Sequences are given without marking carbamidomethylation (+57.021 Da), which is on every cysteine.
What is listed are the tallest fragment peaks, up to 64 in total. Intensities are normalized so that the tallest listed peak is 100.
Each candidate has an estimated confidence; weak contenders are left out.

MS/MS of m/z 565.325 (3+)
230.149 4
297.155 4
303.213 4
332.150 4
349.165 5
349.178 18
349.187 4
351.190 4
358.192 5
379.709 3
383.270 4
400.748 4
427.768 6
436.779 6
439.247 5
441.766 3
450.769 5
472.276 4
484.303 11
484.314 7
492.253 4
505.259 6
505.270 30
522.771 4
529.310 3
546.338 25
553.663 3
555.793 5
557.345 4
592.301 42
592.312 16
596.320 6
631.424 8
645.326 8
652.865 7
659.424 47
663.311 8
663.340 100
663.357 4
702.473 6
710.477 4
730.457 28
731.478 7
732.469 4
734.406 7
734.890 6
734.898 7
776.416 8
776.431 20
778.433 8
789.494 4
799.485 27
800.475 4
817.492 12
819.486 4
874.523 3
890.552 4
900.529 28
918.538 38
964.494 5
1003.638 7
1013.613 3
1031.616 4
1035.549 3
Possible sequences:
- LLIYRASTLASGVSSR - 0.98
Formula: C74H128N22O23 | Calculated monoisotopic mass: 1692.9523 Da | Share of listed intensity explained: 68% | Cleavages seen: 10 of 15 | Observed mass: 1692.953 Da | Order not fixed by the main ion series: I3-Y4, G12-V13, S14-R16
Interpreted peaks: y3-NH3 332.150, y3 349.187, y8-H2O 2+ 379.709, y9 2+ 439.247, b8-H2O 2+ 450.769, y5 505.270, int LIYR 546.338, y6 592.301, y12 2+ 596.320, a5 631.424, y7-H2O 645.326, b5 659.424, y7 663.340, b6 730.457, y14 2+ 734.406, y8 776.431, a7 789.494, b7-H2O 799.485, b7-NH3 800.475, b7 817.492, b8-H2O 900.529, b8 918.538, y10 964.494, b9-H2O 1013.613, b9 1031.616, y11 1035.549

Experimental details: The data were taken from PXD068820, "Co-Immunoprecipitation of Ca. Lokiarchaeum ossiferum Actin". The sample material stems from Candidatus Lokiarchaeum ossiferum. Sample details: material: formaldehyde-crosslinked cell lysate; treatment: anti-Lokiactin antibody pull-down; extract: immunoprecipitation, on-bead digest. Enzyme: trypsin. Measurements were performed with timsTOF HT as the instrument.